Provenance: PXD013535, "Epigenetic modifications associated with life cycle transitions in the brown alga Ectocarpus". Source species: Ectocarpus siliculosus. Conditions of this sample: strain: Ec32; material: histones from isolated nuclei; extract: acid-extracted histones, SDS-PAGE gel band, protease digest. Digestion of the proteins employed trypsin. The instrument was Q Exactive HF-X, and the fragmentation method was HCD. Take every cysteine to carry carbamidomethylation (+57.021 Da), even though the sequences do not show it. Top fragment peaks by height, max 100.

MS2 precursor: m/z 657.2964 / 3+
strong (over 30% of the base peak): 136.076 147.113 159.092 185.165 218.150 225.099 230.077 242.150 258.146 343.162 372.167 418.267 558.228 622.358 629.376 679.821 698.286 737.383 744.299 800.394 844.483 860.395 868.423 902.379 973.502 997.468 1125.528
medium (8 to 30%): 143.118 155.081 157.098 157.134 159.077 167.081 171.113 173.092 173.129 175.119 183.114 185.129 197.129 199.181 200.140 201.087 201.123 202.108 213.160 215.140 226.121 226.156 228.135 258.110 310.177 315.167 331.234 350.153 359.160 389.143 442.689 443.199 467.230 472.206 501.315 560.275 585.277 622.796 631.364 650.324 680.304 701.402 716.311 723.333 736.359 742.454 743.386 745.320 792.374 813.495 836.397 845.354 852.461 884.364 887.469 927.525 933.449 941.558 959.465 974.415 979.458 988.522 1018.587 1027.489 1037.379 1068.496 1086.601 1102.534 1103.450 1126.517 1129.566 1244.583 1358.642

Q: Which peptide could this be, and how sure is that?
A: SHFADWTGAEMDGFSIAK
Match confidence: 99%

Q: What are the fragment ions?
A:
- 147.113: y1
- 159.092: W immonium
- 200.140: y2-H2O
- 201.123: y2-NH3
- 218.150: y2
- 225.099: b2
- 258.110: GAE internal
- 331.234: y3
- 372.167: b3
- 418.267: y4
- 442.689: b8-H2O 2+
- 443.199: b4
- 558.228: b5
- 622.358: y6
- 716.311: a6
- 737.383: y7
- 744.299: b6
- 845.354: b7
- 868.423: y8
- 884.364: b8-H2O
- 902.379: b8
- 979.458: y9-H2O
- 997.468: y9
- 1068.496: y10
- 1125.528: y11